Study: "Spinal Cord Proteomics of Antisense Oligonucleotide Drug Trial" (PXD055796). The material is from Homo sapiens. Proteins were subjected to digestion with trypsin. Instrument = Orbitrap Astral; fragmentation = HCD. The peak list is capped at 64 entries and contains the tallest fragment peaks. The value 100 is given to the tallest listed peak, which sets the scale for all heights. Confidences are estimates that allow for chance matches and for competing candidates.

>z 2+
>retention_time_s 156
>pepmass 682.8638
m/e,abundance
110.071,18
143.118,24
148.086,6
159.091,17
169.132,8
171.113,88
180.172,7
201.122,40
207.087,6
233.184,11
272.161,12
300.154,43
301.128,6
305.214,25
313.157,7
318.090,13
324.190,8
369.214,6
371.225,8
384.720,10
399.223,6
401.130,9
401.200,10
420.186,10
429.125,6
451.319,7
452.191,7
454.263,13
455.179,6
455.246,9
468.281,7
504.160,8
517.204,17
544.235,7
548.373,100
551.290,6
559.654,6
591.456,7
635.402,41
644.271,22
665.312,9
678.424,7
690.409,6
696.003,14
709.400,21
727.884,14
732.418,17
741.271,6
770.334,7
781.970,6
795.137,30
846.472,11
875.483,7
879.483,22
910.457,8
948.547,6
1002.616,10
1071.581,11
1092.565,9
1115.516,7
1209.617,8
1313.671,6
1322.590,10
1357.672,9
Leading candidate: GLEVTDDSPK[+304.2071]
Probability: 99%
PTMs: a TMTpro tag on K10; Formula: C52[13C]7H98N12[15N]2O22; Mass error: -1.8 ppm; Bonds covered: 6 of 9; Source protein: Alanine--tRNA ligase, cytoplasmic (AARS1, P49588); Position in protein: 477-486; Residues whose order the peaks leave open: G1-L2, T5-D7
Marked peaks: 143.118 a2+; 171.113 b2+; 272.161 a3+; 300.154 b3+; 305.214 tag ion; 318.090 internal DDS; 371.225 a4+; 399.223 b4+; 451.319 y1+; 548.373 y2+; 635.402 y3+; 732.418 y4-H2O+